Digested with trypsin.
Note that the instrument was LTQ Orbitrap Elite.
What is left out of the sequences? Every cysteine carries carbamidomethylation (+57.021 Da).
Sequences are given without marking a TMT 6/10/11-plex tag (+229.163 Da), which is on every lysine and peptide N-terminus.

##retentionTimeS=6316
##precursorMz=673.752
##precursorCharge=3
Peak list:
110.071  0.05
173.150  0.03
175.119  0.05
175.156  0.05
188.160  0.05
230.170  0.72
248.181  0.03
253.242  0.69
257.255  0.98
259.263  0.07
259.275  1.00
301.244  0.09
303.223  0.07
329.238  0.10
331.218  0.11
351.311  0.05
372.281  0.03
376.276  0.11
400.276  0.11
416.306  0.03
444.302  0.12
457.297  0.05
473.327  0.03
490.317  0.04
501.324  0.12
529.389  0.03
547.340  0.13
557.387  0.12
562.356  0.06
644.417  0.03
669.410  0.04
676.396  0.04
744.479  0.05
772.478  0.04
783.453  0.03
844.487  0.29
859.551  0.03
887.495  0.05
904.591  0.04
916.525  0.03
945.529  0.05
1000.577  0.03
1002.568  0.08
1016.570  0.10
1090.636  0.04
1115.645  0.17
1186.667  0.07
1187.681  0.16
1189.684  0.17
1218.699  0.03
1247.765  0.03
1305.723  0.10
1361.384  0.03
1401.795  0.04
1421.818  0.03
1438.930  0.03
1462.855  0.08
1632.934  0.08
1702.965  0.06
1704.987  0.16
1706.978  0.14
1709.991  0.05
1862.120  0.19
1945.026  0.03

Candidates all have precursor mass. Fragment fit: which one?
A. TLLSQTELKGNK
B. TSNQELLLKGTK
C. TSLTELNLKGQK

A.

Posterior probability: 99%
What each peak is: 230.170 is whole tag, 1115.645 is b_8, 547.340 is y_3, 444.302 is b_2, 557.387 is b_3, 331.218 is b_1, 376.276 is y_1, 1462.855 is y_9, 1002.568 is b_7, 303.223 is a_1, 744.479 is a_5, 772.478 is b_5, 490.317 is y_2, 904.591 is y_4, 529.389 is a_3, 644.417 is b_4, 1247.765 is y_7, 416.306 is a_2